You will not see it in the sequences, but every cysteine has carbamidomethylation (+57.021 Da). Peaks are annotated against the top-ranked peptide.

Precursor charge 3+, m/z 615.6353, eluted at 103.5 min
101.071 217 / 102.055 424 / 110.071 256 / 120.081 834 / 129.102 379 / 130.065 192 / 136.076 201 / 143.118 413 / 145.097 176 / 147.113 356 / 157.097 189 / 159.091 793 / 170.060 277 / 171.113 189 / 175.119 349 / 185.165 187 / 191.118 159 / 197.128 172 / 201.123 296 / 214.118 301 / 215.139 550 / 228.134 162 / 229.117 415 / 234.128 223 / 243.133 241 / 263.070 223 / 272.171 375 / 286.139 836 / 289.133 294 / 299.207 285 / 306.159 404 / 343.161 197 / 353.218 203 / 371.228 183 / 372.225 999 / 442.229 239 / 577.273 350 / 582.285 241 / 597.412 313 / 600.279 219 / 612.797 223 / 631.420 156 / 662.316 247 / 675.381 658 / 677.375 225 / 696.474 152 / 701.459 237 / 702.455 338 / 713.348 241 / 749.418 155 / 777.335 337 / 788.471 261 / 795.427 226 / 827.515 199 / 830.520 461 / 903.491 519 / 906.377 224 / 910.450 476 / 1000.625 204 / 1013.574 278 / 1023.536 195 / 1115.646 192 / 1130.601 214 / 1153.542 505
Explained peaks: 175.119 = y1+; 662.316 = y6+; 777.335 = y7+; 906.377 = y8+; 243.133 = b2+; 442.229 = b5+; 215.139 = a2+; 102.055 = imm(E)
Possible identities:
1. IEAGAELAALEN(+0.98)GSDLDR (leaning, 80%)
Precursor neutral mass: 1843.884 Da

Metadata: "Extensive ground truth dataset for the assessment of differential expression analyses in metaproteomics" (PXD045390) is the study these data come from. Proteolysis was carried out with trypsin. Instrument: Orbitrap Exploris 480, HCD.